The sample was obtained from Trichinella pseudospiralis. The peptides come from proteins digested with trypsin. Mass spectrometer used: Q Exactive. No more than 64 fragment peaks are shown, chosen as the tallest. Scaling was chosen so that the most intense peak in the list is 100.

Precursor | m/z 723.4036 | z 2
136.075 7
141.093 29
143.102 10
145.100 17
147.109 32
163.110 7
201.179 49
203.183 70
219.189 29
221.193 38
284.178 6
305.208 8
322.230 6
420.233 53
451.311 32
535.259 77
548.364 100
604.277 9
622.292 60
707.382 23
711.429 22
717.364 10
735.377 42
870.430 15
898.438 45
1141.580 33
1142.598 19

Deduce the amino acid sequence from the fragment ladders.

Precursor: m/z 723.4036; charge: 2+; neutral mass: 1444.793 Da.

Start at 19.018 (water plus a proton) and follow the y series from the C-terminus:
y1 451.311: +432.293 = K(+304.21)
y2 548.364: +97.053 = P
y3 711.429: +163.065 = Y
Gap between the last y ion and the whole peptide (MH+): 734.37 = a gap, left open

The b series goes from the N-terminus, and its starting value is a proton (1.007):
b1 420.233: +419.226 = D with the terminal +304.21
b2 535.259: +115.026 = D
b3 622.292: +87.033 = S
b4 735.377: +113.085 = L/I
b5 898.438: +163.061 = Y
What is left from the last b ion to MH+ less water: 529.35 = a gap that could be K(+304.21) + P

The matched peptide reads (itraq8)-DDSIYPK(itraq8) and has a calculated mass of 1444.802 Da. Telling L from I takes more than these masses.

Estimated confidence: near certain, 99%
Identified fragments: 136.075 [Y immonium]; 305.208 [whole tag]; 420.233 [b1]; 451.311 [y1]; 535.259 [b2]; 548.364 [y2]; 604.277 [b3-H2O]; 622.292 [b3]; 707.382 [a4]; 711.429 [y3]; 717.364 [b4-H2O]; 735.377 [b4]; 898.438 [b5]